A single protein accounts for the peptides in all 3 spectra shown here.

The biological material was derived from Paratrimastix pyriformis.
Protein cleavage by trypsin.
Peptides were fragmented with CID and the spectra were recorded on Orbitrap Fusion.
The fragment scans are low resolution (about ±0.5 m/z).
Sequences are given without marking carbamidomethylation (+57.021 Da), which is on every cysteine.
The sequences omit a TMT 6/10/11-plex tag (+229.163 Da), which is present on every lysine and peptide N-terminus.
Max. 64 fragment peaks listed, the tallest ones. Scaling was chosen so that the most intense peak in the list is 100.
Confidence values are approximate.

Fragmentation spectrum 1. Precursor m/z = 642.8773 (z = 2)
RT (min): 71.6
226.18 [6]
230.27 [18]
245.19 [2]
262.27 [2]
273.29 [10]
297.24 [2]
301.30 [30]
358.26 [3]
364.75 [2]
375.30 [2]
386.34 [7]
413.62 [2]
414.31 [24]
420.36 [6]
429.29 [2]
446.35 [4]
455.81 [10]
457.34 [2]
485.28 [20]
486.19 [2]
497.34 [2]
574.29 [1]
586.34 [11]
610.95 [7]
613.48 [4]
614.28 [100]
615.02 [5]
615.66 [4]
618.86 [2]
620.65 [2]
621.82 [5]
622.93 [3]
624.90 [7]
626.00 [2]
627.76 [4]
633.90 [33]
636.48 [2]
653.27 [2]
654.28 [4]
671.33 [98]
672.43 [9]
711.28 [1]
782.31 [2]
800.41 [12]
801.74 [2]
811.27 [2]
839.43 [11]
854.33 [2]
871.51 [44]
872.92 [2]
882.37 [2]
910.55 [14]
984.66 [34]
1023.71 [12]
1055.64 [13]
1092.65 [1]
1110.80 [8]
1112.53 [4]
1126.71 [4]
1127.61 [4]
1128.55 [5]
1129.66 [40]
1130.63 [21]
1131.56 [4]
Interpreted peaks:
m/z 262.27: y2 +SR
m/z 375.30: y3 +L
m/z 446.35: y4 +A
m/z 671.33: y6 +PQ
m/z 800.41: y7 +E
m/z 871.51: y8 +A
m/z 984.66: y9 +I
m/z 301.30: b1 +A
m/z 414.31: b2 +I
m/z 485.28: b3 +A
m/z 614.28: b4 +E
m/z 839.43: b6 +PQ
m/z 910.55: b7 +A
m/z 1023.71: b8 +L
m/z 1110.80: b9 +S
m/z 245.19: y2-NH3
m/z 358.26: y3-NH3
m/z 653.27: y6-H2O
m/z 654.28: y6-NH3
m/z 273.29: a1
m/z 386.34: a2
m/z 457.34: a3
m/z 586.34: a4
m/z 633.90: prec-H2O++
m/z 486.19: b3 13C
m/z 672.43: y6 13C
Top candidate: AIAEPQALSR (99%)

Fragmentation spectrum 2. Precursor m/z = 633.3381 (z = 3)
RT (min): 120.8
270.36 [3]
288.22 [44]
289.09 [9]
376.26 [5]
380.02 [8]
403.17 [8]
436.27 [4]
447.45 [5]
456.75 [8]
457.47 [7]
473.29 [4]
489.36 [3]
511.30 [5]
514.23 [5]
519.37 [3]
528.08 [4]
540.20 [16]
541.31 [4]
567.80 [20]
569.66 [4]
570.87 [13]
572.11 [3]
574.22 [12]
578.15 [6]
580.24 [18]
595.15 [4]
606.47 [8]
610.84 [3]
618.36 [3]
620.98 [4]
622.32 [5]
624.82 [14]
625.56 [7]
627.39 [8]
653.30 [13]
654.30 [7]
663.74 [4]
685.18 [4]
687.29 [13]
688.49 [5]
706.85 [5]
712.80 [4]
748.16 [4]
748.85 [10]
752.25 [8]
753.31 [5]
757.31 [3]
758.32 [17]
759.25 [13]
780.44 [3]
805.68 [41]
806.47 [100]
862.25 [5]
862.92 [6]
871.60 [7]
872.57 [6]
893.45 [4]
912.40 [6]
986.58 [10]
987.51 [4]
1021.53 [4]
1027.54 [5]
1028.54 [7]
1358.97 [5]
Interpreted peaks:
m/z 288.22: y2 +LR
m/z 403.17: y3 +D
m/z 540.20: y4 +H
m/z 653.30: y5 +L
m/z 752.25: y6 +V
m/z 912.40: y7 +C
m/z 456.75: y7++
m/z 1027.54: y8 +D
m/z 514.23: y8++
m/z 570.87: y9++ +L
m/z 606.47: y10++ +A
m/z 806.47: y14++
m/z 574.22: b4
m/z 687.29: b5 +L
m/z 758.32: b6 +A
m/z 986.58: b8 +LD
m/z 748.85: b12++
m/z 805.68: b13++ +D
m/z 627.39: prec-H2O+++
m/z 541.31: y4 13C
m/z 654.30: y5 13C
m/z 753.31: y6 13C
m/z 987.51: b8 13C
Top candidate: GTGELALDCVLHDLR (99%)

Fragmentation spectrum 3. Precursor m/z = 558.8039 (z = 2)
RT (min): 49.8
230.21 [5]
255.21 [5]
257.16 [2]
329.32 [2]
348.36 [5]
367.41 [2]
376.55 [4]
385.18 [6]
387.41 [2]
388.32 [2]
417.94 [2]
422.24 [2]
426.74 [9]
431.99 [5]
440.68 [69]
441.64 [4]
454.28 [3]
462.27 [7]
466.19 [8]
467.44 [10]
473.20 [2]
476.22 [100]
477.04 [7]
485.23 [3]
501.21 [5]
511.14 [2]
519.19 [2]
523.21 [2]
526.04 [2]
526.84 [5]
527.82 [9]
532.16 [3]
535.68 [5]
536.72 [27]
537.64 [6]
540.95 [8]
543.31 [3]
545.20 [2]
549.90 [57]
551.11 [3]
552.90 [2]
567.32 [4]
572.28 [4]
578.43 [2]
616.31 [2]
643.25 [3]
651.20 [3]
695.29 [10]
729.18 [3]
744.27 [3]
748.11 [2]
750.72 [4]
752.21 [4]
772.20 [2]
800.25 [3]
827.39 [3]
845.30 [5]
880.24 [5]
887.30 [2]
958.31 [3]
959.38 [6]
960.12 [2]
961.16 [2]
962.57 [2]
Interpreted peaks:
m/z 651.20: y6
m/z 466.19: b2 +VH
m/z 567.32: b3 +T
m/z 695.29: b4 +Q
m/z 752.21: b5 +G
m/z 880.24: b6 +Q
m/z 440.68: b6++
m/z 476.22: b7++ +A
m/z 549.90: prec-H2O++
Top candidate: VHTQGQAF (99%)

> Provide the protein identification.
Small nuclear ribonucleoprotein component (PAPYR_3939, A0ABQ8UKZ9).

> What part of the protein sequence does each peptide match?
GTGELALDCVLHDLR (678-692), VHTQGQAF (912-919), AIAEPQALSR (945-954).

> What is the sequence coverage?
They account for 33 of the protein's 995 residues (3%).